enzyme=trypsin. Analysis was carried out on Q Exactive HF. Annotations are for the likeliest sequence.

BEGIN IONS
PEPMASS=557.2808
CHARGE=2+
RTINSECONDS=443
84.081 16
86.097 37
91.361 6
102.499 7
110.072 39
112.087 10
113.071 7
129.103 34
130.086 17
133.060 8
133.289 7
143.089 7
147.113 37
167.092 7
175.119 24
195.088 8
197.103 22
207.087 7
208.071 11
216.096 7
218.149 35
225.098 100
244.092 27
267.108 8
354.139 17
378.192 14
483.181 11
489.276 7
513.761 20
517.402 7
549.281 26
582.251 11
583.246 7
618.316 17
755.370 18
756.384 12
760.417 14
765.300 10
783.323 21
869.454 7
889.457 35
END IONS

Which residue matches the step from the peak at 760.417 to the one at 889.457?
The distance between the peaks is 129.040, which fits the residue mass of glutamate (E), 129.043.

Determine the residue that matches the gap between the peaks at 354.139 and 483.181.
Gap: 129.042 | Match: glutamate (E) | Residue mass: 129.043

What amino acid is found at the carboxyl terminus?
That is lysine (K).

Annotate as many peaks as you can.
y1: 147.113
y2: 218.149
y7: 760.417
y8: 889.457
y9^2: 513.761
b2: 225.098
b3: 354.139
b4: 483.181
b5: 582.251
b7: 783.323
y1-18: 129.103
y1-17: 130.086
b2-18: 207.087
a2: 197.103
HE internal: 267.108
Imm-K-17: 84.081
Imm-L/I: 86.097
Imm-H: 110.072

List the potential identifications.
SHEEVSNIAK (prob. 99%)

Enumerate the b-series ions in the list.
b2, b3, b4, b5 and b7.